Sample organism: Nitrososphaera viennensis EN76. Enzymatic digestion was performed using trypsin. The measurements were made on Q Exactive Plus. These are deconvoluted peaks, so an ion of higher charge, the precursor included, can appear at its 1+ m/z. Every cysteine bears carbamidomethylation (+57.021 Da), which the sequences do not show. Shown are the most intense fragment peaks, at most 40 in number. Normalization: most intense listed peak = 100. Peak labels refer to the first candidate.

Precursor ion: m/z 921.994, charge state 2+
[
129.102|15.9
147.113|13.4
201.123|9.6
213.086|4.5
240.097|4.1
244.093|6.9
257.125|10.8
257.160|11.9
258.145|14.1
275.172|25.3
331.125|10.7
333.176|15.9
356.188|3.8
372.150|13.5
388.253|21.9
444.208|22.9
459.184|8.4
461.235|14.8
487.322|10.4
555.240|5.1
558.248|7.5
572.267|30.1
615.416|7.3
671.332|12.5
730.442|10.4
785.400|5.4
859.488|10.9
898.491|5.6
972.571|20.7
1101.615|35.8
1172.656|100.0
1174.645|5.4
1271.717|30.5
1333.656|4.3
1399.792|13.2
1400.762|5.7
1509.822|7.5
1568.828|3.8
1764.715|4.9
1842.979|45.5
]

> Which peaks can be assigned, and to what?
129.102: y1-H2O, 147.113: y1, 201.123: b2, 244.093: internal-DQ, 257.125: internal-QQ, 257.160: y2-H2O, 258.145: y2-NH3, 275.172: y2, 331.125: internal-SDQ, 372.150: internal-DQQ, 388.253: y3, 444.208: b4, 459.184: internal-SDQQ, 487.322: y4, 555.240: b5-NH3, 572.267: b5, 615.416: y5, 671.332: b6, 730.442: y6, 859.488: y7, 972.571: y8, 1101.615: y9, 1172.656: y10, 1271.717: y11, 1399.792: y12, 1509.822: y13-H2O, 1568.828: b14, 1842.979: parent

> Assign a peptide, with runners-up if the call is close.
LSDQQVAEIEDKVLQK
Chance of being right: 0.99
Also possible: none in contention

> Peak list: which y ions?
y1, y2, y3, y4, y5, y6, y7, y8, y9, y10, y11 and y12.

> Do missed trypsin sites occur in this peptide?
1 (after K12).

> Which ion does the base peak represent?
The peak at m/z 1172.656 is assigned to y10, which represents the last 10 residues (AEIEDKVLQK), charge 1+.

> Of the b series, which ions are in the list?
b2, b4, b5, b6 and b14.